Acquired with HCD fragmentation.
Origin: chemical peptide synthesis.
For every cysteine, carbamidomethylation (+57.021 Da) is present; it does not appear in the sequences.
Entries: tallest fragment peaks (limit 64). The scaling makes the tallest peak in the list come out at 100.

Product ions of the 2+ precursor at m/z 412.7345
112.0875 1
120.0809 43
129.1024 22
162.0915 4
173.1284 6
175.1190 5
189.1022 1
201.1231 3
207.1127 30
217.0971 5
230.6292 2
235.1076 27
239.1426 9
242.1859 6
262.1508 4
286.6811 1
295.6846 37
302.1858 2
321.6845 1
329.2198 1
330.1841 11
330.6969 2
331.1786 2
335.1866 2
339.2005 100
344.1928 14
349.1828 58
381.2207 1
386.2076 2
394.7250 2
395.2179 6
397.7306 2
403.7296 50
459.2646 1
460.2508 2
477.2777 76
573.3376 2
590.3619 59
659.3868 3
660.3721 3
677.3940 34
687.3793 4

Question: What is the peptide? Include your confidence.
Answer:
* FSLKSSR, 99%

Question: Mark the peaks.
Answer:
175.1190  y1
262.1508  y2
349.1828  y3
477.2777  y4
239.1426  y4^2
590.3619  y5
295.6846  y5^2
677.3940  y6
339.2005  y6^2
235.1076  b2
460.2508  y4-NH3
230.6292  y4-NH3^2
573.3376  y5-NH3
286.6811  y5-H2O^2
659.3868  y6-H2O
660.3721  y6-NH3
217.0971  b2-H2O
330.1841  b3-H2O
459.2646  b4-NH3
207.1127  a2
403.7296  parent-H2O^2
173.1284  int. SL-CO
201.1231  int. SL
242.1859  int. LK
329.2198  int. SLK
112.0875  imm(R-NH3)
120.0809  imm(F)

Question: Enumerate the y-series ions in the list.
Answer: y1, y2, y3, y4, y5 and y6.